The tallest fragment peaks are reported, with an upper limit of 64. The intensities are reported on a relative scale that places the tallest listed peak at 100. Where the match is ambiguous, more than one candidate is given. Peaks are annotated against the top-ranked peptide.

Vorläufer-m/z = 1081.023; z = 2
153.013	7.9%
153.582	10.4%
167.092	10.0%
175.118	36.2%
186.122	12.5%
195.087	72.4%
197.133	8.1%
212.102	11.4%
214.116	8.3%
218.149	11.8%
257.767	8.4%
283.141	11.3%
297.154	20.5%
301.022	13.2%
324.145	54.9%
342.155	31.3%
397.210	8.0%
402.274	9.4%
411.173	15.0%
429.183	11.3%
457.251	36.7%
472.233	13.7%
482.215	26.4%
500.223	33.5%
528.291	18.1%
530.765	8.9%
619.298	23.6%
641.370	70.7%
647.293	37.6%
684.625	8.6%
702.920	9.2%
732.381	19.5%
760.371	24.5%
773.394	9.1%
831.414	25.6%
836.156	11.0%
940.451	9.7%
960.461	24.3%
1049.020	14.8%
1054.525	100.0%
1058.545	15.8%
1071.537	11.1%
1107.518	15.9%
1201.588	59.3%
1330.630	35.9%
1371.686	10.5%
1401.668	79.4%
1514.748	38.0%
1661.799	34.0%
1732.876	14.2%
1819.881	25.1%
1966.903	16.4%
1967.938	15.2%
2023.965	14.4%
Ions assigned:
| m/z | ion |
|---|---|
| 1054.53 | y10+ |
| 1401.67 | y13+ |
| 195.09 | b2+ |
| 641.37 | y6+ |
| 1201.59 | y11+ |
| 324.15 | b3-H2O+ |
| 1514.75 | y14+ |
| 647.29 | b6+ |
| 457.25 | y4+ |
| 175.12 | y1+ |
| 1330.63 | y12+ |
| 1661.80 | y15+ |
| 500.22 | b5+ |
| 342.16 | b3+ |
| 482.22 | b5-H2O+ |
| 831.41 | b8+ |
| 1819.88 | y17+ |
| 760.37 | b7+ |
| 960.46 | b9+ |
| 619.30 | a6+ |
| 732.38 | a7+ |
| 528.29 | y5+ |
| 1107.52 | b10+ |
| 411.17 | b4-H2O+ |
| 2023.97 | y19+ |
| 1732.88 | y16+ |
| 212.10 | internal PN |
| 283.14 | internal APN |
| 429.18 | b4+ |
| 167.09 | a2+ |
| 940.45 | y9-NH3+ |
Candidate sequences:
- HGFSAFLAEFPNSDLAPNAR 99%
Theoretical neutral mass: 2160.0389 Da | Bond coverage: 14 of 19 | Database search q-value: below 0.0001 | Protein's organism: Nitrospira moscoviensis | Precursor neutral mass: 2160.031 Da

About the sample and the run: The sample was obtained from Nitrospira moscoviensis. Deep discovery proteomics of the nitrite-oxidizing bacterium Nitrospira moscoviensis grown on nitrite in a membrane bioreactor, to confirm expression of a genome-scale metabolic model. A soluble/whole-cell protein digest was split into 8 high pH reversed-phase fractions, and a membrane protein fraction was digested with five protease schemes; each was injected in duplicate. Recorded for this sample: run type: fraction series; strain: M-1; genome: NZ_CP011801.1; material: cells; medium: NOB mineral salts medium with nitrite; setting: membrane bioreactor, steady state; extract: soluble protein fraction, high pH reversed-phase fractionated; fraction: high pH fraction 6. The sample was digested using trypsin. Data acquired on Q Exactive.